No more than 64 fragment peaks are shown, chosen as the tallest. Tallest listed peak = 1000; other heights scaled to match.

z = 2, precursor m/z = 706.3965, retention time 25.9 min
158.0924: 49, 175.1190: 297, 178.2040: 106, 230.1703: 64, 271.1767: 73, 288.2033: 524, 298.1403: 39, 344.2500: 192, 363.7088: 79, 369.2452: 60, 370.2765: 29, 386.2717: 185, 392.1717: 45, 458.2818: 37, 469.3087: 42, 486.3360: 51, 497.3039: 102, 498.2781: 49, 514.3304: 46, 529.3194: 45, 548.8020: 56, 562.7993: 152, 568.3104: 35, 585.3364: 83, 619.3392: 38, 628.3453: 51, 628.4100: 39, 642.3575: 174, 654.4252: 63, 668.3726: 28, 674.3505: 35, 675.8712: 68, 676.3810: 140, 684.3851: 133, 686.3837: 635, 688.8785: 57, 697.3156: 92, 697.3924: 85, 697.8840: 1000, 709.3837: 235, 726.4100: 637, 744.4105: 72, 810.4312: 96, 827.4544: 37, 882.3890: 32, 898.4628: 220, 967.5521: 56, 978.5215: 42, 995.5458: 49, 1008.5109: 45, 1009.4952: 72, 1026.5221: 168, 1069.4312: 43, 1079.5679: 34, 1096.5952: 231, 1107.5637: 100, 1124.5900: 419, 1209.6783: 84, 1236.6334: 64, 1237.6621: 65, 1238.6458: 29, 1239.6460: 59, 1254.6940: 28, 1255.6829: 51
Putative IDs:
#1 (tmt)-RQPDTPAELR - 99%
Modifications: a TMT 6/10/11-plex tag on the N-terminus; Chemical formula: C57[13C]4H103N18[15N]O19; Matched intensity: 74%; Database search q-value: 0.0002; Protein match: Maleylacetoacetate isomerase (Gstz1, Q9WVL0); Location: 206-215; Protein's organism: Mus musculus
Peak assignments:
parent-17(2+)	697.8840
b4	726.4100
y6	686.3837
y2	288.2033
b8	1124.5900
y1	175.1190
b4-17	709.3837
a8	1096.5952
y8	898.4628
b1	386.2717
y9	1026.5221
b8(2+)	562.7993
b2-17	497.3039
b8-17	1107.5637
b5-17	810.4312
parent-18(2+)	697.3924
y5	585.3364
y2-17	271.1767
y9-17	1009.4952
intact tag	230.1703
a7	967.5521
a2	486.3360
b7	995.5458
y1-17	158.0924
b7(2+)	498.2781
b2	514.3304
y9-18	1008.5109
b7-17	978.5215
int. PAE	298.1403
b9(2+)	619.3392
b5	827.4544
y5-17	568.3104
y6-18	668.3726

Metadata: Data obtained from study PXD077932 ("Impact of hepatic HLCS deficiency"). Taxonomy: Mus musculus. Sample details: run type: fraction series; material: liver; genotype: Hlcs floxed; time: 24 h fasted; tmt mix: eGFP-injected control and iCre-injected Hlcs liver knockout; fraction: 5. Cleavage enzyme: trypsin. Instrument and fragmentation method: Orbitrap Fusion Lumos, HCD.